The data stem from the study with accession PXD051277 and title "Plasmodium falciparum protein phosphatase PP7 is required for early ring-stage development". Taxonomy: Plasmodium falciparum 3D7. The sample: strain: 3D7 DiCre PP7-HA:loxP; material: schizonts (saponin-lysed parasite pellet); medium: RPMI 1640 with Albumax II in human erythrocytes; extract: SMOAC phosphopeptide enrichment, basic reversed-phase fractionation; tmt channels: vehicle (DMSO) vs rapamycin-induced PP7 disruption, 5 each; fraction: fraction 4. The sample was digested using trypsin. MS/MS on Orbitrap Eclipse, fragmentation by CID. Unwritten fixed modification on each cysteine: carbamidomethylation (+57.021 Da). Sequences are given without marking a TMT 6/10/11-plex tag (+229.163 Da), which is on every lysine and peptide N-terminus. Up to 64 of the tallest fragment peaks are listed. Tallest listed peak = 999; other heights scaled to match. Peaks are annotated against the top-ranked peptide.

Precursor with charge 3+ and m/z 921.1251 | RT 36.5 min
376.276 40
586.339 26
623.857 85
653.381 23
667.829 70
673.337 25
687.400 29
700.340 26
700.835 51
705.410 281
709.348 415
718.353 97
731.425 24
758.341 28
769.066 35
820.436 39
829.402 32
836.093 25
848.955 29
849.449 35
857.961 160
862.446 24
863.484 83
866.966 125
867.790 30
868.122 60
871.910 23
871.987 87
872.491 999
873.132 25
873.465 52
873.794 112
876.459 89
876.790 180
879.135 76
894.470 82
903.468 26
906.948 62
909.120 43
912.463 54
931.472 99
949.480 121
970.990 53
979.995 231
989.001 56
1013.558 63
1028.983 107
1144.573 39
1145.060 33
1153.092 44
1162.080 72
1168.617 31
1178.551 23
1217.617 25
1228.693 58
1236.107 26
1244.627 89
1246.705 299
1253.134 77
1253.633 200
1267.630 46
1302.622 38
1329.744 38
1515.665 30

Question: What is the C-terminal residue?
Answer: K, lysine.

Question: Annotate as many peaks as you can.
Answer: y1+ at 376.276; b3+ at 586.339; b7++ at 623.857; y9++ at 667.829; y4-H2O+ at 687.400; y4+ at 705.410; y10-H3PO4++ at 709.348; y10++ at 758.341; y5+ at 820.436; b11-H3PO4++ at 857.961; b11++ at 906.948; y6-H2O+ at 931.472; y6+ at 949.480; b13-H3PO4++ at 979.995; b13++ at 1028.983; b16-H3PO4++ at 1144.573; y15++ at 1145.060; y16-H3PO4++ at 1153.092; y8+ at 1178.551; b7-H2O+ at 1228.693; b7+ at 1246.705; b8-H3PO4+ at 1329.744; y10+ at 1515.665

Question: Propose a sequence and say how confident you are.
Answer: ENISTKDT[Phospho]RNDEDNTNK - 0.95

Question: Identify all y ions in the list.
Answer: y1, y4, y5, y6, y8, y9, y10 and y15.

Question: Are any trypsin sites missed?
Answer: Yes, 2: after K6 and R9.

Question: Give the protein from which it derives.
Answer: Alpha/beta-hydrolase, putative (PF3D7_1328500, A0A5K1K859), residues 8 to 24.